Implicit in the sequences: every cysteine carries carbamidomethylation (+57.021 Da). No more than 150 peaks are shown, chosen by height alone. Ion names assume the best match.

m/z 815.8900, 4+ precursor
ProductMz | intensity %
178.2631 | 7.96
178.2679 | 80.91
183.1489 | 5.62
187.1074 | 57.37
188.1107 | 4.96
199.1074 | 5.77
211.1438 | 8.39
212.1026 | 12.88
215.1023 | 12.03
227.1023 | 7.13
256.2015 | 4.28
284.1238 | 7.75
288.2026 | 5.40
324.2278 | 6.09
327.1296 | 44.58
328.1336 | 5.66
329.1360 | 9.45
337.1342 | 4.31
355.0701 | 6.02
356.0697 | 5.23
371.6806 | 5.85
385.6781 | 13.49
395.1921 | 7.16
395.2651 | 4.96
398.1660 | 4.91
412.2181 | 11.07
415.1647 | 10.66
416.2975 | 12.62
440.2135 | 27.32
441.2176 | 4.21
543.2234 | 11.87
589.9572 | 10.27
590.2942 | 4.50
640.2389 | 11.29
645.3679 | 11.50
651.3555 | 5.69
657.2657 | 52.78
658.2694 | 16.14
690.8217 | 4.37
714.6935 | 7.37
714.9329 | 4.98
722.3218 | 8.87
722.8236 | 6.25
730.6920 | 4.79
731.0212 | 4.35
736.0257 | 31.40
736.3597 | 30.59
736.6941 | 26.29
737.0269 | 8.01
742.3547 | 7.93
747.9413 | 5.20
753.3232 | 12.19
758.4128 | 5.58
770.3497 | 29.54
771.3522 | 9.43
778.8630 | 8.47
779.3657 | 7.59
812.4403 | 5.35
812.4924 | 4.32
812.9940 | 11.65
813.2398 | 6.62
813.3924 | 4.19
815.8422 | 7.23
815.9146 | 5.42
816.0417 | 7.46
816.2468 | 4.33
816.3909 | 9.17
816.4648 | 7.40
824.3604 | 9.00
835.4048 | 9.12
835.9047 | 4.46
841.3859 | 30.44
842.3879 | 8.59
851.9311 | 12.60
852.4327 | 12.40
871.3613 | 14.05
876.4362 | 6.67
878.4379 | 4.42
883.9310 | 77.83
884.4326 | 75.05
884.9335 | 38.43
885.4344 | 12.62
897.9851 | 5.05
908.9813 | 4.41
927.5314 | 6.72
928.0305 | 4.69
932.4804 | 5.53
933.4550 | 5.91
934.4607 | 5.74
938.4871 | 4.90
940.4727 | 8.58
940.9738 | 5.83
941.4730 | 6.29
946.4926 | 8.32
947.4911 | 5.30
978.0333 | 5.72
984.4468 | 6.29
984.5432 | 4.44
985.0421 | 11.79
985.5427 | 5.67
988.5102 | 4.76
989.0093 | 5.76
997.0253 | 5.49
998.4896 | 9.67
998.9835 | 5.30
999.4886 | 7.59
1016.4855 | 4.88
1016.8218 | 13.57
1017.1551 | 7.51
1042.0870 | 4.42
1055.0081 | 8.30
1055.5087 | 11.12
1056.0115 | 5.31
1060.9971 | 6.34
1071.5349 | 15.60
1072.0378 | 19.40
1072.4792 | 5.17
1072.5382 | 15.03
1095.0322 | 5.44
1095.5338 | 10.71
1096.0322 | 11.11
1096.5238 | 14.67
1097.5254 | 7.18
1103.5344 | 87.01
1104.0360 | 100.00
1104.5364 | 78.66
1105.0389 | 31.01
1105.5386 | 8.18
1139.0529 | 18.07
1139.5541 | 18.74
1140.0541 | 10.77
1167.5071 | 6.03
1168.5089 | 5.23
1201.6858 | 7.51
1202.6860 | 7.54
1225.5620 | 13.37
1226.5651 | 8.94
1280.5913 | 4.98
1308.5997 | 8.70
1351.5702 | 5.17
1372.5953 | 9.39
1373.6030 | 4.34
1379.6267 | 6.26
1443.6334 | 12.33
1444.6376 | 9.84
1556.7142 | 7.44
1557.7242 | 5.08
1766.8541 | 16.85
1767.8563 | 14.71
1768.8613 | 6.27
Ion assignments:
| m/z | ion |
|---|---|
| 416.30 | y3 |
| 645.37 | y6 |
| 933.46 | y8 |
| 1225.56 | y10 |
| 1372.60 | y11 |
| 1443.63 | y12 |
| 722.32 | y12++ |
| 1556.71 | y13 |
| 778.86 | y13++ |
| 835.40 | y14++ |
| 1766.85 | y15 |
| 883.93 | y15++ |
| 940.47 | y16++ |
| 1055.01 | y18++ |
| 1103.53 | y19++ |
| 736.03 | y19+++ |
| 1139.05 | y20++ |
| 215.10 | b2 |
| 871.36 | b8 |
| 984.45 | b9 |
| 1308.60 | y11-CH4SO |
| 770.35 | y13-NH3++ |
| 851.93 | y15-CH4SO++ |
| 1071.53 | y19-CH4SO++ |
| 187.11 | a2 |
| 284.12 | internal PEG |
| 324.23 | internal LPL |
| 327.13 | internal PND |
| 395.27 | internal PLLA |
| 398.17 | internal APND |
| 415.16 | internal PEGM |
| 440.21 | internal PNDL |
| 543.22 | internal PEGMQ |
| 657.27 | internal PEGMQN |
| 188.11 | a2 M+1 |
| 328.13 | internal PND M+1 |
| 441.22 | internal PNDL M+1 |
| 658.27 | internal PEGMQN M+1 |
| 722.82 | y12++ M+1 |
| 736.36 | y19+++ M+1 |
| 736.69 | y19+++ M+2 |
| 737.03 | y19+++ M+3 |
| 779.37 | y13++ M+1 |
| 835.90 | y14++ M+1 |
| 852.43 | y15-CH4SO++ M+1 |
| 884.43 | y15++ M+1 |
| 884.93 | y15++ M+2 |
| 885.43 | y15++ M+3 |
| 934.46 | y8 M+1 |
| 940.97 | y16++ M+1 |
| 941.47 | y16++ M+2 |
| 1055.51 | y18++ M+1 |
| 1056.01 | y18++ M+2 |
| 1072.04 | y19-CH4SO++ M+1 |
| 1072.54 | y19-CH4SO++ M+2 |
| 1104.04 | y19++ M+1 |
| 1104.54 | y19++ M+2 |
| 1105.04 | y19++ M+3 |
| 1139.55 | y20++ M+1 |
| 1140.05 | y20++ M+2 |
| 1226.57 | y10 M+1 |
| 1373.60 | y11 M+1 |
| 1444.64 | y12 M+1 |
| 1557.72 | y13 M+1 |
| 1767.86 | y15 M+1 |
| 1768.86 | y15 M+2 |
Sequences that fit: {"DVPEGMQNLAPNDLPLLAM(+15.99)EYCQGGDLRK": 0.99}
Formula: C138H222N38O47S3
Theoretical neutral mass: 3259.5312 Da
Precursor mass error: -0.1 ppm
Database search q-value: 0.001
Protein: Inhibitor of nuclear factor kappa-B kinase subunit beta (IKBKB, O14920)
Location: 78-106
Organism: Homo sapiens
Order not fixed by the main ion series: D1-V2, P3-N8, N12-D13, E20-Y21, C22-Q23, G24-D26, L27-K29

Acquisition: Derived from Homo sapiens. Sample details: material: recombinant IKKbeta with IkBalpha peptide. Digestion of the proteins employed trypsin. The instrument was Orbitrap Fusion Lumos.